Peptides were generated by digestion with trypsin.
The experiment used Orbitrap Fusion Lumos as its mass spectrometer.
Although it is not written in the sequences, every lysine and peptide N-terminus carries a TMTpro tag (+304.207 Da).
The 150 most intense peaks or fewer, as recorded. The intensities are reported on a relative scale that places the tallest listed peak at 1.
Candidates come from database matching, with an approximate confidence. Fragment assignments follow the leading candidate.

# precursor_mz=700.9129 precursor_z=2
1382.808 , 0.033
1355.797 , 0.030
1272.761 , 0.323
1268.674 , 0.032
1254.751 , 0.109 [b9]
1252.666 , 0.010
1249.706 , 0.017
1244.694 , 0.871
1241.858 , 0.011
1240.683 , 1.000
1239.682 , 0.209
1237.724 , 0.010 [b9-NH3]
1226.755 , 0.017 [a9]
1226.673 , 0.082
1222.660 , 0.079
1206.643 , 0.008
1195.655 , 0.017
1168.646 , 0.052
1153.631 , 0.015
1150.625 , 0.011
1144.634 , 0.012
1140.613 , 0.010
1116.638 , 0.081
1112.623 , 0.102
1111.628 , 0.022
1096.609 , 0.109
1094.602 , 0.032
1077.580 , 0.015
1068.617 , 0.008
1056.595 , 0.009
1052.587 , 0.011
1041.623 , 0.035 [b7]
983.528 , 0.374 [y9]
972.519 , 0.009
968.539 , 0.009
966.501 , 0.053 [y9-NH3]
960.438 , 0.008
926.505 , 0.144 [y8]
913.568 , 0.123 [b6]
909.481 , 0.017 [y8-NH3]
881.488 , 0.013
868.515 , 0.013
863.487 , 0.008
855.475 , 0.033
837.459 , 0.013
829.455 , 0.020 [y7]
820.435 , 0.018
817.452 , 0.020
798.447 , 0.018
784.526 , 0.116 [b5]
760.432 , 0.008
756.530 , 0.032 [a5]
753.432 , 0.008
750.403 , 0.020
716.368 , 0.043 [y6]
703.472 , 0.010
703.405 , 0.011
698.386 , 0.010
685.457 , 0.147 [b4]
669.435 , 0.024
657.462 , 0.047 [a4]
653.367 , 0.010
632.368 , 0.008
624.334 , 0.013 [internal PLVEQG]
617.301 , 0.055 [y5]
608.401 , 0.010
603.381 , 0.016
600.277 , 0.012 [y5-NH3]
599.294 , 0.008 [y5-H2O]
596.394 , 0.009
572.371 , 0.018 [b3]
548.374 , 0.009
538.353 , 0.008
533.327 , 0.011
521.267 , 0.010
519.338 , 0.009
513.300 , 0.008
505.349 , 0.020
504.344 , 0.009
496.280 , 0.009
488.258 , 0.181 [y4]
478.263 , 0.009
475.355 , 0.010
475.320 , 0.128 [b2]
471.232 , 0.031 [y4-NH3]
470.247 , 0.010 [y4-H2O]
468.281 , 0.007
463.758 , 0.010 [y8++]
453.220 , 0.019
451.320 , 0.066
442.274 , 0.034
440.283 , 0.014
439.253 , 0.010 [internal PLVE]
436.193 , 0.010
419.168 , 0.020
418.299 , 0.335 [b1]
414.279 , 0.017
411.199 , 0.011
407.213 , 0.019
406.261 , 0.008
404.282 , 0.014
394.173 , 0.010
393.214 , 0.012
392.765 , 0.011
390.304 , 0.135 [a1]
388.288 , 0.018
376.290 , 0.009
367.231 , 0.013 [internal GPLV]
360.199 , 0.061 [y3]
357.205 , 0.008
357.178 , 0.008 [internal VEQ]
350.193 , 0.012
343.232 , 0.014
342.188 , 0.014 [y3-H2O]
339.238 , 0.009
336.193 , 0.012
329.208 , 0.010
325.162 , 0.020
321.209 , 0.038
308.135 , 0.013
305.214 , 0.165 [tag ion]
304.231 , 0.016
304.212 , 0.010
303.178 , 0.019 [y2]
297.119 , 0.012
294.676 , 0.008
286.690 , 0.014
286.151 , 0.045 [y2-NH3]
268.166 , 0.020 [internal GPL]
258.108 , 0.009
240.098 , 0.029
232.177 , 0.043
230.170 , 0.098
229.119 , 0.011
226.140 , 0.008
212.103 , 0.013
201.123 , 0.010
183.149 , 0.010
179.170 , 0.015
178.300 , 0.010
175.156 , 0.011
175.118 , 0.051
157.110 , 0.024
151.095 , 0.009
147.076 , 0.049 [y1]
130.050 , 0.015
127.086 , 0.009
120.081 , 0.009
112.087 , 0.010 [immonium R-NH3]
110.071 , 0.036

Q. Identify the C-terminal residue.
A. Glutamine, written Q.

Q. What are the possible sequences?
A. LGPLVEQGRQ - 99%

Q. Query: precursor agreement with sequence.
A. The mass error is +0.3 ppm, as the calculated m/z is 700.9127.